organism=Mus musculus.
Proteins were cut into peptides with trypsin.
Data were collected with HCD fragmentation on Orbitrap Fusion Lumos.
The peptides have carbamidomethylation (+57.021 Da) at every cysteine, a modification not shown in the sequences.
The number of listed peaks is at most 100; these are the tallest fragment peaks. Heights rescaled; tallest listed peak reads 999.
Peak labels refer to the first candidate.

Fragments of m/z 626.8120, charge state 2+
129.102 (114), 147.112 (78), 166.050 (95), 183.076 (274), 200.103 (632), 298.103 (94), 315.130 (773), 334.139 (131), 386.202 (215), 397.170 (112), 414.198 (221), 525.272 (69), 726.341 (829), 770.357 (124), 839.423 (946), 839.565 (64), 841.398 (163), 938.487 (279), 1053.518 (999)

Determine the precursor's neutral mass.
Computed: 1251.609 Da. Method: (m/z − 1.00728) × 2.

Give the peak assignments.
- y1 +K, 147.112
- y4 +TNY, 525.272
- y6 +SN, 726.341
- y7 +I, 839.423
- y8 +V, 938.487
- y9 +D, 1053.518
- b2 +AQ, 200.103
- b3 +D, 315.130
- b4 +V, 414.198
- y1-H2O, 129.102
- b2-NH3, 183.076
- b3-NH3, 298.103
- b4-NH3, 397.170
- a4, 386.202

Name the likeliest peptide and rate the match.
AQDVISNTNYK (prob. 0.99)

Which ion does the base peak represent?
Peak m/z 1053.518 -> y9: the last 9 residues (DVISNTNYK), charge 1+.

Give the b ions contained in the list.
b2, b3 and b4.

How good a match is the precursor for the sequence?
The expected m/z is 626.8120, making the error -0.1 ppm.